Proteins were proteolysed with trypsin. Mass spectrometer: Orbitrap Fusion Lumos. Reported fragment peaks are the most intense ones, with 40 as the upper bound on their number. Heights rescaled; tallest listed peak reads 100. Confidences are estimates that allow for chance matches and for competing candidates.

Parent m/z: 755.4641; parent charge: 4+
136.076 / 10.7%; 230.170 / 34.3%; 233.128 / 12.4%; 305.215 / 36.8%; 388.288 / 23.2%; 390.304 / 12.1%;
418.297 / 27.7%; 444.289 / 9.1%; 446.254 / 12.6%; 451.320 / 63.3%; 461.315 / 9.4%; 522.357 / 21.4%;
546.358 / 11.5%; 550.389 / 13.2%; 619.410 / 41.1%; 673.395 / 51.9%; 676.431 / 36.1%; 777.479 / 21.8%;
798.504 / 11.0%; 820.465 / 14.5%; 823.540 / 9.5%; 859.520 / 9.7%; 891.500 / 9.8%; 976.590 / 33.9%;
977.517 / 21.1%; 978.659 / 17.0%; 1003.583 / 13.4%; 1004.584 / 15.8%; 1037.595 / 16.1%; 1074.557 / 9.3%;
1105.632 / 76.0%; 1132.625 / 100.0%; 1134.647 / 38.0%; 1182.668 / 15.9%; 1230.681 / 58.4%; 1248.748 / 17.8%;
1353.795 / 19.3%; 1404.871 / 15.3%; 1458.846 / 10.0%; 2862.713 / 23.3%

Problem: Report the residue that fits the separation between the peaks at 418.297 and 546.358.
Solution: The gap is 128.061, which matches glutamine (Q), residue mass 128.059.

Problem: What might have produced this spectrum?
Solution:
* (tmtpro)-IQK(tmtpro)PTLDK(tmtpro)PSAETFVK(tmtpro)	99%

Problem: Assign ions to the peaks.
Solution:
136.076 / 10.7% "n/a"; 230.170 / 34.3% "n/a"; 233.128 / 12.4% "n/a"; 305.215 / 36.8% "intact tag"; 388.288 / 23.2% "n/a"; 390.304 / 12.1% "a1";
418.297 / 27.7% "b1"; 444.289 / 9.1% "n/a"; 446.254 / 12.6% "n/a"; 451.320 / 63.3% "y1"; 461.315 / 9.4% "n/a"; 522.357 / 21.4% "n/a";
546.358 / 11.5% "b2"; 550.389 / 13.2% "y2"; 619.410 / 41.1% "n/a"; 673.395 / 51.9% "n/a"; 676.431 / 36.1% "n/a"; 777.479 / 21.8% "n/a";
798.504 / 11.0% "y4"; 820.465 / 14.5% "n/a"; 823.540 / 9.5% "n/a"; 859.520 / 9.7% "n/a"; 891.500 / 9.8% "n/a"; 976.590 / 33.9% "n/a";
977.517 / 21.1% "n/a"; 978.659 / 17.0% "b3"; 1003.583 / 13.4% "n/a"; 1004.584 / 15.8% "n/a"; 1037.595 / 16.1% "n/a"; 1074.557 / 9.3% "n/a";
1105.632 / 76.0% "n/a"; 1132.625 / 100.0% "n/a"; 1134.647 / 38.0% "n/a"; 1182.668 / 15.9% "y8"; 1230.681 / 58.4% "n/a"; 1248.748 / 17.8% "n/a";
1353.795 / 19.3% "n/a"; 1404.871 / 15.3% "b7"; 1458.846 / 10.0% "n/a"; 2862.713 / 23.3% "n/a"

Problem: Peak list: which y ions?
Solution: y1, y2, y4 and y8.

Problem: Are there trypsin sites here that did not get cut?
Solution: There are none.